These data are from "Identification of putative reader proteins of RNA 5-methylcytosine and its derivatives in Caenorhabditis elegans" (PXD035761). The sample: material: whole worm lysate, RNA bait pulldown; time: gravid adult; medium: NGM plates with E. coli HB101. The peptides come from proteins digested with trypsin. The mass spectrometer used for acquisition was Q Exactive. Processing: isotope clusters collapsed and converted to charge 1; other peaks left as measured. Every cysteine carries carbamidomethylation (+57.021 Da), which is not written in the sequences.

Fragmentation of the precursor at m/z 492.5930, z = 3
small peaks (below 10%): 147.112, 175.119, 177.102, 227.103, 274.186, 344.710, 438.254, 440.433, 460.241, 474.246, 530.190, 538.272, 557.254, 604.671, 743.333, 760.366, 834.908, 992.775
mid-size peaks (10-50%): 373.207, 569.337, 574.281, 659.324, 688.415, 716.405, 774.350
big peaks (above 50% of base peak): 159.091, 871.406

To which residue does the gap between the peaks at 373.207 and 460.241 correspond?
A residue mass of 87.032, that of serine (S), matches the observed gap of 87.034.

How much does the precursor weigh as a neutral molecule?
(m/z − 1.00728) × 3 = 1474.757 Da.

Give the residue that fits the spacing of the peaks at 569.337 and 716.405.
Subtraction gives 147.068, which matches the residue mass of phenylalanine (F) (147.068).

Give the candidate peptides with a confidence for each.
1. IREIGFWNSPEK: 99%

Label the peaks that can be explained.
y1 147.11, Imm-W 159.09, internal-PE 227.10, y3 373.21, y4 460.24, y5-NH3 557.25, b5 569.34, y5 574.28, a6 688.42, b6 716.41, y6-NH3 743.33, y6 760.37

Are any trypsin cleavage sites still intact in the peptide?
1, namely after R2.